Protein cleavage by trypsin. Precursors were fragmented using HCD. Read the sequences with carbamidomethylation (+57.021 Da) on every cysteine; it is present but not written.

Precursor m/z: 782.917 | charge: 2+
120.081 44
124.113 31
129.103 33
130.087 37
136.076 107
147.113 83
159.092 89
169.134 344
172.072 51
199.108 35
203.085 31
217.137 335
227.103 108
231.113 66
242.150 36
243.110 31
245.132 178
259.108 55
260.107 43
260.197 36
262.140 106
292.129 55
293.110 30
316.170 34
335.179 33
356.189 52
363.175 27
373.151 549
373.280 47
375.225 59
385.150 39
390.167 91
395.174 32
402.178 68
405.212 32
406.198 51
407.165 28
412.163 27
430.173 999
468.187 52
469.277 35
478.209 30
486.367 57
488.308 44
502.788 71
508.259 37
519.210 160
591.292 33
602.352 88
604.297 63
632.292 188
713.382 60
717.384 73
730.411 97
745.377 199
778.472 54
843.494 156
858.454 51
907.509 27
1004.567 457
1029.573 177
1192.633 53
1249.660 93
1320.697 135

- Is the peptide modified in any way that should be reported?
  No, none.

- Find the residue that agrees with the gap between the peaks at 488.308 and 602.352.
  A difference of 114.044 is observed; it matches asparagine (N), residue mass 114.043.

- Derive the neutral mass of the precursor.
  Using (m/z − 1.00728) × 2, the mass is 1563.819 Da.

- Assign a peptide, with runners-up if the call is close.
  1) LMAGYWLQNLIDK [99%]

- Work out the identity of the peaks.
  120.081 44 ?
124.113 31 ?
129.103 33 y1-H2O+
130.087 37 y1-NH3+
136.076 107 imm(Y)
147.113 83 y1+
159.092 89 imm(W)
169.134 344 ?
172.072 51 ?
199.108 35 ?
203.085 31 ?
217.137 335 a2+
227.103 108 ?
231.113 66 ?
242.150 36 ?
243.110 31 ?
245.132 178 b2+
259.108 55 ?
260.107 43 MAG internal
260.197 36 ?
262.140 106 y2+
292.129 55 AGY internal
293.110 30 ?
316.170 34 b3+
335.179 33 ?
356.189 52 ?
363.175 27 ?
373.151 549 ?
373.280 47 ?
375.225 59 y3+
385.150 39 ?
390.167 91 ?
395.174 32 ?
402.178 68 ?
405.212 32 ?
406.198 51 ?
407.165 28 ?
412.163 27 ?
430.173 999 ?
468.187 52 ?
469.277 35 LQNL internal
478.209 30 AGYW internal
486.367 57 ?
488.308 44 y4+
502.788 71 ?
508.259 37 ?
519.210 160 ?
591.292 33 YWLQ internal
602.352 88 y5+
604.297 63 ?
632.292 188 ?
713.382 60 y6-NH3+
717.384 73 ?
730.411 97 y6+
745.377 199 ?
778.472 54 ?
843.494 156 y7+
858.454 51 ?
907.509 27 ?
1004.567 457 ?
1029.573 177 y8+
1192.633 53 y9+
1249.660 93 y10+
1320.697 135 y11+

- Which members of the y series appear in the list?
  y1, y2, y3, y4, y5, y6, y7, y8, y9, y10 and y11.

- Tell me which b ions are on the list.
  b2 and b3.

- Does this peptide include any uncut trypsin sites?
  No missed cleavages.